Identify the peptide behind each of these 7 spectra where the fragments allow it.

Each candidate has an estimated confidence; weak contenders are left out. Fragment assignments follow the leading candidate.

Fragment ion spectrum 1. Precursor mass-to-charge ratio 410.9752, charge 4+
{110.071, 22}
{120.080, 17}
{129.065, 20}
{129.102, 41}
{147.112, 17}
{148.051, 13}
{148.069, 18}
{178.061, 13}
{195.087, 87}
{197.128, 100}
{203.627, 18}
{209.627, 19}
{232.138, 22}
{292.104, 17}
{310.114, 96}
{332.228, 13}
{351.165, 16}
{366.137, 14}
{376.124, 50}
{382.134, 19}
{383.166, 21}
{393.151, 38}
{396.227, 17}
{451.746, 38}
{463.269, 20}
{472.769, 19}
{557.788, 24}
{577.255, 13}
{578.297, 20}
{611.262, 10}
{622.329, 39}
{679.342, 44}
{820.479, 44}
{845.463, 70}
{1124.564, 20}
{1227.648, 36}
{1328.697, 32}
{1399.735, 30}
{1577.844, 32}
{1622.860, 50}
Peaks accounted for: 147.112 (y1 +K), 332.228 (y2 +K(+57.02)), 463.269 (y3 +M), 232.138 (y3++), 578.297 (y4 +D), 679.342 (y5 +T), 557.788 (y9++), 1227.648 (y10 +L), 1328.697 (y11 +T), 1399.735 (y12 +A), 129.102 (y1-H2O), 396.227 (b4-H2O), 845.463 (b8-H2O), 472.769 (b9-H2O++), 110.071 (H immonium)
Leading candidate: QIATLHAQVTDMK(+57.02)K [75%] / another sequence or form [25%]

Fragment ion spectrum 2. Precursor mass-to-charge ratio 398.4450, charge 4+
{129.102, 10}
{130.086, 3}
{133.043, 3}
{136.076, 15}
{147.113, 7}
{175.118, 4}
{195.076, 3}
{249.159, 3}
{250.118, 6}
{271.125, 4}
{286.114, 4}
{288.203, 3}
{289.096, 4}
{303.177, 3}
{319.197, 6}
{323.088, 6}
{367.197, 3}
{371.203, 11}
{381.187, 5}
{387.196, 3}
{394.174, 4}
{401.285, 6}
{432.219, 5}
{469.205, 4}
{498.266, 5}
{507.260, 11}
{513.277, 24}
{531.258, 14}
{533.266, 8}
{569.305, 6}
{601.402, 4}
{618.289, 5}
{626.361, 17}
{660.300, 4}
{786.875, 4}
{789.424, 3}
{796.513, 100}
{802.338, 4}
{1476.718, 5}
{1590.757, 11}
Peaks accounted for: 147.113 (y1 +K), 319.197 (y3 +TA), 513.277 (y5 +GH), 626.361 (y6 +L), 789.424 (y7 +Y), 802.338 (b7), 129.102 (y1-H2O), 130.086 (y1-NH3), 271.125 (b5-H2O++), 1590.757 (precursor), 136.076 (Y immonium)
Leading candidate: M(+15.99)KET(-18.01)AENYLGHTAK [15%] / M(+15.99)KETAE(-18.01)NYLGHTAK [10%] / M(+15.99)KE(-18.01)TAENYLGHTAK [10%] / another sequence or form [65%]
The fragments leave the site open.

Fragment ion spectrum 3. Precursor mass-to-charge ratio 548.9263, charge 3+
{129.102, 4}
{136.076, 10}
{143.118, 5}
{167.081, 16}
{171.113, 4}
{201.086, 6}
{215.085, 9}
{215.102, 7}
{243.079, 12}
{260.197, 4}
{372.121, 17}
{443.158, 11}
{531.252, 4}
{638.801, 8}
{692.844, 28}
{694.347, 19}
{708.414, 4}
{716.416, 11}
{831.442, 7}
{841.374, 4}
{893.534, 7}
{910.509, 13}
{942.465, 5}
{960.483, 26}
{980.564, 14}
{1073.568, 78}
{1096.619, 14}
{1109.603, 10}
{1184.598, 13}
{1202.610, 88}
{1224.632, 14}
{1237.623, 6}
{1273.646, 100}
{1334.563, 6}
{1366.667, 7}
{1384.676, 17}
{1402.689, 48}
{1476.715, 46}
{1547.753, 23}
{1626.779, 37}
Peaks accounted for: 716.416 (y5), 831.442 (y6 +D), 960.483 (y7 +E), 1073.568 (y8 +L), 1202.610 (y9 +E), 1273.646 (y10 +A), 1384.676 (y11 +E(-18.01)), 692.844 (y11++), 372.121 (b3 +EME(-18.01)), 443.158 (b4 +A), 942.465 (y7-H2O), 1184.598 (y9-H2O), 1366.667 (y11-H2O), 243.079 (b2-H2O), 201.086 (internal AE)
Leading candidate: EME(-18.01)AELEDERKQR [75%] / EMEAE(-18.01)LEDERKQR [15%]
The fragments leave the site open.

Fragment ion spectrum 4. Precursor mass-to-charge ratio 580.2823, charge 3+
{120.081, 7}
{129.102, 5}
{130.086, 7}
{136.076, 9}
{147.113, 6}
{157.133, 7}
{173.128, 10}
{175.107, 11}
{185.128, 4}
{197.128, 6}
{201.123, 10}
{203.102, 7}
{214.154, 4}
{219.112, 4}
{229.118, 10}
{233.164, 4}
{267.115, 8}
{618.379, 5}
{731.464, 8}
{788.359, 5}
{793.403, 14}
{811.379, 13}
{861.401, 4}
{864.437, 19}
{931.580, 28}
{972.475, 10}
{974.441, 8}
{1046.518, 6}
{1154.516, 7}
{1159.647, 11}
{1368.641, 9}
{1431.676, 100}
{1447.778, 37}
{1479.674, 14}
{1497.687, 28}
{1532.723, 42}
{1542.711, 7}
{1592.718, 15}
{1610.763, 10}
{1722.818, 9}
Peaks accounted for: 147.113 (y1 +K), 1154.516 (y9), 1368.641 (y11 +TI), 1497.687 (y12 +E), 1610.763 (y13 +L), 1592.718 (b13), 129.102 (y1-H2O), 130.086 (y1-NH3), 201.123 (y2-NH3), 1479.674 (y12-H2O), 811.379 (b7-NH3), 788.359 (b13-NH3++), 214.154 (a2), 136.076 (Y immonium)
Leading candidate: QLETIDQLHLEYAK with a calcium ion in place of two protons (+37.947 Da) (unlocalised) [40%] / another sequence or form [60%]

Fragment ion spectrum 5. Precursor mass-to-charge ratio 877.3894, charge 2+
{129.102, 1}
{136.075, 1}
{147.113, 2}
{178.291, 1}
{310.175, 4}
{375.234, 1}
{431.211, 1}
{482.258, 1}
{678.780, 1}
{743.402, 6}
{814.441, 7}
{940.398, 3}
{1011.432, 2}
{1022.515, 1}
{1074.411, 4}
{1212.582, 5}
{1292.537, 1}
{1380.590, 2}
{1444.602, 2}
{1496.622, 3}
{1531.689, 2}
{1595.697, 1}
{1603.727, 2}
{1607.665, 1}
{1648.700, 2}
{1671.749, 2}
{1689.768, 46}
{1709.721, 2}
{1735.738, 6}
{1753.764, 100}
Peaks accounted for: 147.113 (y1 +K), 310.175 (y2 +Y), 482.258 (y4 +TA), 1292.537 (y11), 1496.622 (y13 +GF), 1595.697 (y14 +V), 1074.411 (b10), 1444.602 (b14), 1607.665 (b15 +Y), 129.102 (y1-H2O), 1531.689 (y14-CH4SO), 1648.700 (y15-H2O), 1753.764 (precursor), 136.075 (Y immonium)
Leading candidate: SAVGFNEM(+15.99)EAPTTAYK, carrying a sodium ion in place of a proton (+21.982 Da) at an undetermined site [40%] / another sequence or form [60%]

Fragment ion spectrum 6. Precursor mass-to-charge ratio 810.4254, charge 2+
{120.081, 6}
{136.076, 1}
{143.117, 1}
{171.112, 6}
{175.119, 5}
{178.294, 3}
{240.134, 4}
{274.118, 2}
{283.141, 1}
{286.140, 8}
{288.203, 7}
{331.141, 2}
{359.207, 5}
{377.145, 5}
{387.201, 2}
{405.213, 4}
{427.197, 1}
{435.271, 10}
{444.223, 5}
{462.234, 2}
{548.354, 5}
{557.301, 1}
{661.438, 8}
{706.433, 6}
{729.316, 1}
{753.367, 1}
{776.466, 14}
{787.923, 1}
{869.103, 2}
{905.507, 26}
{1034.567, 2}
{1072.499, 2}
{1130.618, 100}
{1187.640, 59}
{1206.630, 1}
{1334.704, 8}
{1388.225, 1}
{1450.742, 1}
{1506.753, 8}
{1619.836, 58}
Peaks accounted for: 175.119 (y1 +R), 288.203 (y2 +L), 435.271 (y3 +F), 548.354 (y4 +L), 661.438 (y5 +L), 776.466 (y6 +D), 905.507 (y7 +E), 1130.618 (y9 +PQ), 1187.640 (y10 +G), 1334.704 (y11 +F), 1506.753 (y13 +GS(+27.99)), 171.112 (b2 +IG), 286.140 (b3 +S(+27.99)), 1072.499 (b10), 557.301 (y9-NH3++), 143.117 (a2), 1619.836 (precursor), 283.141 (internal GPQ), 377.145 (internal GS(+27.99)FG), 120.081 (F immonium)
Leading candidate: IGS(+27.99)FGPQEDLLFLR [90%]
PTMs: formylation on S3

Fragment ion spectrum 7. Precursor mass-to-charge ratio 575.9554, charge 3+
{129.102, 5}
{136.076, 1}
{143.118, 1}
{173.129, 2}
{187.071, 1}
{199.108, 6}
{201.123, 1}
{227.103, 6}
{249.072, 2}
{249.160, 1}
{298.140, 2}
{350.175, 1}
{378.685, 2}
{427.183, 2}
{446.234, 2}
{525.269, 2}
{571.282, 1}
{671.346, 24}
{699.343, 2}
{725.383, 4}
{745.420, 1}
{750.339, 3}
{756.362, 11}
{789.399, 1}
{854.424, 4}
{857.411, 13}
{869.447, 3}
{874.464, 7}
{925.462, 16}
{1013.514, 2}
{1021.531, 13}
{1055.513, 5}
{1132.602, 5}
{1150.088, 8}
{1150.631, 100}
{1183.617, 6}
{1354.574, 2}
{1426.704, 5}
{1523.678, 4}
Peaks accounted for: 446.234 (y4), 671.346 (y6 +PQ), 857.411 (y8 +GE), 571.282 (b5), 699.343 (b6 +Q), 350.175 (b6++), 756.362 (b7 +G), 378.685 (b7++), 869.447 (b8 +I), 1055.513 (b10 +GE)
Leading candidate: RADLN(+0.98)QGIGEPQSPSR [85%] / another sequence or form [15%]
PTMs: deamidation on N5

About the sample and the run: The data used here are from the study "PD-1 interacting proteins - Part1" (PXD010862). Sample origin: Mus musculus. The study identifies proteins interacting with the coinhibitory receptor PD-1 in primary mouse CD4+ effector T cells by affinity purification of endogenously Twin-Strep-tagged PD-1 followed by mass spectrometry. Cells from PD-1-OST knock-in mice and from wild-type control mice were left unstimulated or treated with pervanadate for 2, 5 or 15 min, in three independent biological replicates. Short-term expanded CD4+ T cells were lysed in n-dodecyl-β-maltoside buffer. Affinity purification was on Strep-Tactin beads with D-biotin elution, then tryptic digestion. Analysis was on an Orbitrap Fusion Lumos using DDA HCD for the spectral library and SWATH-MS for quantification. Digestion enzyme: trypsin. The peptides were measured on Orbitrap Fusion Lumos. Fragments with a clear isotope pattern were recalculated as singly charged ions.